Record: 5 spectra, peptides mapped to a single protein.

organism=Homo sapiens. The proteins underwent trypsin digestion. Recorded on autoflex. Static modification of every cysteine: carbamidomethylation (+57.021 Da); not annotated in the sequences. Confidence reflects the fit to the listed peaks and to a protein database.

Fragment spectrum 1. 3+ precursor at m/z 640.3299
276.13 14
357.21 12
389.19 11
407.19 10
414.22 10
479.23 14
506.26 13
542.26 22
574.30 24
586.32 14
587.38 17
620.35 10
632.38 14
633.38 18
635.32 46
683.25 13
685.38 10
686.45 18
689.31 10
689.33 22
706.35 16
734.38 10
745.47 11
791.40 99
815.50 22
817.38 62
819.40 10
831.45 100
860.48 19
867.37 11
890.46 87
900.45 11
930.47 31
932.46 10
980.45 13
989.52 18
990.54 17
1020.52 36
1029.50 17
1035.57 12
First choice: FQINADQLVVGDLVEMK (confident)
Peak assignments: y7 at 791.40, y8 at 890.46, b7 at 817.38, b8 at 930.47, b5 at 574.30, b6 at 689.33, y9 at 989.52, b2 at 276.13, y4 at 506.26, y3-18 at 389.19, y3 at 407.19, y6 at 734.38

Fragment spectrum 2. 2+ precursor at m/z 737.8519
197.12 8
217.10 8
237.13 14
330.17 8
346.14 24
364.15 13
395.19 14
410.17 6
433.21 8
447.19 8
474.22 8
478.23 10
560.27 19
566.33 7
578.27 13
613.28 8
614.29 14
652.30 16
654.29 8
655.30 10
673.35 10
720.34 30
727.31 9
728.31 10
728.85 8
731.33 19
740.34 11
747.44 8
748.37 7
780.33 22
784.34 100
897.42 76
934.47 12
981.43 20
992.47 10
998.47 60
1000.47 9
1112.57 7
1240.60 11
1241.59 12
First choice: FSELTLGNAM(ox)GYR (confident)
Peak assignments: y7 at 784.34, y8 at 897.42, y9 at 998.47, y7-64 at 720.34, b3-18 at 346.14, y9-17 at 981.43, b5-18 at 560.27, b3 at 364.15, b5 at 578.27, y9-64 at 934.47, y11 at 1240.60, b6-18 at 673.35, y12-18^2+ at 655.30, y6 at 727.31, int(SEL) at 330.17, b2-18 at 217.10, parent-18^2+ at 728.85, y5 at 613.28, b7 at 748.37

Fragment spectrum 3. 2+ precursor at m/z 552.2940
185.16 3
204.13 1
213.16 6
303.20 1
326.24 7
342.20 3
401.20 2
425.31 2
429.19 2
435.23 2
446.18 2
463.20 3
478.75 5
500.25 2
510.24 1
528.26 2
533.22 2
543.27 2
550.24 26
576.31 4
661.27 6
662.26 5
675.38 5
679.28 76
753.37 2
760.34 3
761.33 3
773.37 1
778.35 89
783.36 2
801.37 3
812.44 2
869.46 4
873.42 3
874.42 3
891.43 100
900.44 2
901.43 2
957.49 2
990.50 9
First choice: LVIVESCQR (confident)
Peak assignments: y7 at 891.43, y6 at 778.35, y5 at 679.28, y4 at 550.24, y8 at 990.50, b3 at 326.24, b2 at 213.16, y5-18 at 661.27, y3 at 463.20, y6-18 at 760.34, a2 at 185.16, y7-18 at 873.42, int(IVE) at 342.20, b4 at 425.31, y4-17 at 533.22, y3-17 at 446.18

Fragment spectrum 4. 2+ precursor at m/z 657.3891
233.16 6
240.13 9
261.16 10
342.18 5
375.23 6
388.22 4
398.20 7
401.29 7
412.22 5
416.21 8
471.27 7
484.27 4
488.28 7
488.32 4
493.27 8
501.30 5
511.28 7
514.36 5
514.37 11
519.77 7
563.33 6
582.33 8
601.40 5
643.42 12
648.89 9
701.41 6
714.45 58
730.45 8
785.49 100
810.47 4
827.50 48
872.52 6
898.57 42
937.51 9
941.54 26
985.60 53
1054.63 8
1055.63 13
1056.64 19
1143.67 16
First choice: GLSASLAAELLLR (confident)
Peak assignments: y7 at 785.49, y6 at 714.45, y9 at 985.60, y8 at 898.57, y10 at 1056.64, y11 at 1143.67, y5 at 643.42, y4 at 514.37, b3-18 at 240.13, parent-17^2+ at 648.89, b5 at 416.21, b7-18 at 582.33, y3 at 401.29, b5-18 at 398.20, b6-18 at 511.28, y11-18^2+ at 563.33, a5 at 388.22

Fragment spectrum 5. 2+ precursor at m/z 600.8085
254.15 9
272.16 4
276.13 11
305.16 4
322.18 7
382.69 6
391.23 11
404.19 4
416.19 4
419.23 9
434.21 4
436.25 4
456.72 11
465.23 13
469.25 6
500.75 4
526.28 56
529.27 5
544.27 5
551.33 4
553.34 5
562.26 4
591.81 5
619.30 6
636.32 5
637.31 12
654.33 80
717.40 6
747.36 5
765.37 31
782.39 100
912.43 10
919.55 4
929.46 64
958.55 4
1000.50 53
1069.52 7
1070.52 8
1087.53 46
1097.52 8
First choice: LSAFQQGFFR (confident)
Peak assignments: y6 at 782.39, y5 at 654.33, y7 at 929.46, y4 at 526.28, y8 at 1000.50, y9 at 1087.53, y6-17 at 765.37, y7^2+ at 465.23, y5-17 at 637.31, int(FQ) at 276.13, a4 at 391.23, y7-17^2+ at 456.72, y7-17 at 912.43, b4 at 419.23, b3-18 at 254.15, y9-18 iso1 at 1070.52, y9-18 at 1069.52, y2 at 322.18, y3 at 469.25, parent-18^2+ at 591.81, b5-18 at 529.27, y9^2+ at 544.27, b3 at 272.16, int(FQQ) at 404.19, y8^2+ at 500.75, y2-17 at 305.16

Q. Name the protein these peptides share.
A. Potassium-transporting ATPase alpha chain 1 (ATP4A, P20648).

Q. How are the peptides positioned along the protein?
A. GLSASLAAELLLR (73-85), FQINADQLVVGDLVEMK (189-205), FSELTLGNAMGYR (470-482), LVIVESCQR (710-718), LSAFQQGFFR (953-962).

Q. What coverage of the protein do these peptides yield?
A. Covered: 62 of 1035 residues = 6%.